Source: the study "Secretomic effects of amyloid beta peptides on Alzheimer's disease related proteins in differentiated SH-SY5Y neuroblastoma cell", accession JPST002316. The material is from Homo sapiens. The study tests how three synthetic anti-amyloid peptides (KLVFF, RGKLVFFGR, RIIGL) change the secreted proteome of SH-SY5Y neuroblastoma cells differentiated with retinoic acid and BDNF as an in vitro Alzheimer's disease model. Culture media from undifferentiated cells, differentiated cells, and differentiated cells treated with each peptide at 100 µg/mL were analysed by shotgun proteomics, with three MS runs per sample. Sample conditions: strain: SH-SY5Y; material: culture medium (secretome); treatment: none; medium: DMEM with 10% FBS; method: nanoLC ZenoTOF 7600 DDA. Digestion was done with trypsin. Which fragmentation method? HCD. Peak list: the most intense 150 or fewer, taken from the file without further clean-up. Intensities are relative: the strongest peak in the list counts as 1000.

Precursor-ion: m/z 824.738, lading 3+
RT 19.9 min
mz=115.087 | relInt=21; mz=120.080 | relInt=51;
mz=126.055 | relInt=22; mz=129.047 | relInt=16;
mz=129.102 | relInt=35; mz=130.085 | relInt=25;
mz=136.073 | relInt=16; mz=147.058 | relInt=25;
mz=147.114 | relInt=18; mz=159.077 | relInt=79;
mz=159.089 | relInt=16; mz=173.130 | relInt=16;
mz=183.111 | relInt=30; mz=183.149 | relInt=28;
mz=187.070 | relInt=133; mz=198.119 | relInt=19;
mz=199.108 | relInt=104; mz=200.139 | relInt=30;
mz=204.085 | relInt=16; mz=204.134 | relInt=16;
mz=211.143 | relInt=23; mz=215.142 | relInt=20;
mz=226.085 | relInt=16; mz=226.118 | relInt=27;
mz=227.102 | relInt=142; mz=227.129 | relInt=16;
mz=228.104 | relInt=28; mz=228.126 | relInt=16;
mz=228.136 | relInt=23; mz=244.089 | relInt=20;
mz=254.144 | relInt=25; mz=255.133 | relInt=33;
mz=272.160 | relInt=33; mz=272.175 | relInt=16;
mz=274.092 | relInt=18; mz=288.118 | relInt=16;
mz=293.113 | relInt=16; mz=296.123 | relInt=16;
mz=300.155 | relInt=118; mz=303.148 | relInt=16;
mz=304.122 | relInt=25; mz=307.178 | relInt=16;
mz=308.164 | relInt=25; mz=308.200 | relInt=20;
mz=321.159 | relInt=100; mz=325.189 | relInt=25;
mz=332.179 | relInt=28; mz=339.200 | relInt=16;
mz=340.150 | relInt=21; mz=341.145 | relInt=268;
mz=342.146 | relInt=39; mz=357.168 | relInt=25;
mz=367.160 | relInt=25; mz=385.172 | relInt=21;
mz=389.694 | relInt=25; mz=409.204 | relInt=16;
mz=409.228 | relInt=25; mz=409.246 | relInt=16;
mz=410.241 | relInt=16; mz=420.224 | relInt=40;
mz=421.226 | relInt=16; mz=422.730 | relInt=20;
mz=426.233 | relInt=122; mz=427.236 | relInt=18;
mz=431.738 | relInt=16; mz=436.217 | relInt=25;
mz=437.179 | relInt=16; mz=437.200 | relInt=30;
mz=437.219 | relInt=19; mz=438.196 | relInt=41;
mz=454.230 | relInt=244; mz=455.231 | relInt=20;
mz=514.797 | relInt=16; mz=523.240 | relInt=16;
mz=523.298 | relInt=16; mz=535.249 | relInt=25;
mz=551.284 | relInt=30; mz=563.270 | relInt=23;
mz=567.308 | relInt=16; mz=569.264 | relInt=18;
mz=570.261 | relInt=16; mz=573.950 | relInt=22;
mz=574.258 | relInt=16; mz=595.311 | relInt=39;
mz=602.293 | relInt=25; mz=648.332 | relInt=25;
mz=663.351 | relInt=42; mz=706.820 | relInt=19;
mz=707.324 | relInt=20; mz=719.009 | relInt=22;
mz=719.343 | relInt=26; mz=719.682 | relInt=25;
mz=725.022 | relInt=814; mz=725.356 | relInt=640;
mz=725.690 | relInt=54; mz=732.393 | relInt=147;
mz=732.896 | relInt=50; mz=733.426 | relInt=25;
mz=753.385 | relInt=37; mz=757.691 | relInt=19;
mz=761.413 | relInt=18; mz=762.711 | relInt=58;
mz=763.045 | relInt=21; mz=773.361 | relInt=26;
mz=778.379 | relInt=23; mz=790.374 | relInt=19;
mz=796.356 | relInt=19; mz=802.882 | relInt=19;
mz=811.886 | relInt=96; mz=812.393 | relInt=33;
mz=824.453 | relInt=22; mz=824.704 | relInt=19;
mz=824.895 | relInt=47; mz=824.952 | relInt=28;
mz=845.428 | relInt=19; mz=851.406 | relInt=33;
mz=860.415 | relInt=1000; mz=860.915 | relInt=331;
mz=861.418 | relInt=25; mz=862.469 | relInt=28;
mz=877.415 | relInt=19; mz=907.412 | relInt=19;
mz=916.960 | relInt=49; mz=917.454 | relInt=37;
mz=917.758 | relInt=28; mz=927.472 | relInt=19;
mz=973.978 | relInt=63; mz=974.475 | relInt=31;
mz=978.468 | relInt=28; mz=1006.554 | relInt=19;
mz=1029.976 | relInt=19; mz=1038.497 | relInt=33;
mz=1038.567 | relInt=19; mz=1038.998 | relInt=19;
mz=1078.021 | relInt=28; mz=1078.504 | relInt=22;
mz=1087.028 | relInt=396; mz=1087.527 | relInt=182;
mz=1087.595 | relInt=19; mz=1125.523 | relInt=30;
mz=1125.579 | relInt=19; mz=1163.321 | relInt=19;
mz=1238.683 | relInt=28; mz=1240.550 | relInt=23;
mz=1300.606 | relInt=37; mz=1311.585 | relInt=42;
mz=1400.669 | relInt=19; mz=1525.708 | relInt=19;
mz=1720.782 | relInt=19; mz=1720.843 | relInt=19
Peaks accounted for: y15++ (860.42); y19+++ (725.02); y19+++ M+1 (725.36); y19++ (1087.03); y15++ M+1 (860.92); internal PEN (341.15); internal IPEN (454.23); y19++ M+1 (1087.53); internal PE (227.10); b2 (187.07); b3 (300.16); internal PE-CO (199.11); y2 (321.16); y14++ (811.89); a2 (159.08); y17++ (973.98); y20+++ (762.71); y19+++ M+2 (725.69); F immonium (120.08); y16++ (916.96); y5 (663.35); y11 (1311.59); y3 (420.22); internal PEN M+1 (342.15); internal PPLTAD (595.31); b7 (753.39); y16++ M+1 (917.45); y1-H2O (129.10); a3 (272.16); y14++ M+1 (812.39); y15-H2O++ (851.41); y18++ (1038.50); y17++ M+1 (974.48); internal NL-CO (200.14); internal PENLP (551.28); y9 (1125.52); internal IP-CO (183.15); internal PE M+1 (228.10); y5++ (332.18); y8 (978.47); y19-H2O++ (1078.02); y1-NH3 (130.09); internal NLP (325.19); y6++ (389.69); y4 (535.25); internal PENLPP (648.33); y15++ M+2 (861.42); internal IP (211.14); internal NL (228.14); y9++ (563.27); y6 (778.38); y10 (1240.55); y19-NH3++ (1078.50); y20+++ M+1 (763.05); internal IPEN M+1 (455.23); y12++ M+1 (707.32); y12++ (706.82); y14-H2O++ (802.88); y7 (907.41); y18-NH3++ (1029.98); y18++ M+1 (1039.00); y13 (1525.71); y1 (147.11); internal TAD (288.12); y2-H2O (303.15); internal PPLT (409.25); y3 M+1 (421.23)
Candidates, best first:
1. DAIPENLPPLTADFAEDKDVC(pam)K	0.90
Chemical formula: C108H170N26O38S
Theoretical neutral mass: 2471.1890 Da
Matched intensity: 75%
Bonds covered: 20 of 21
Source protein: Albumin (ALB, P02769)
Species: Bos taurus
Order taken from the database: D1-A2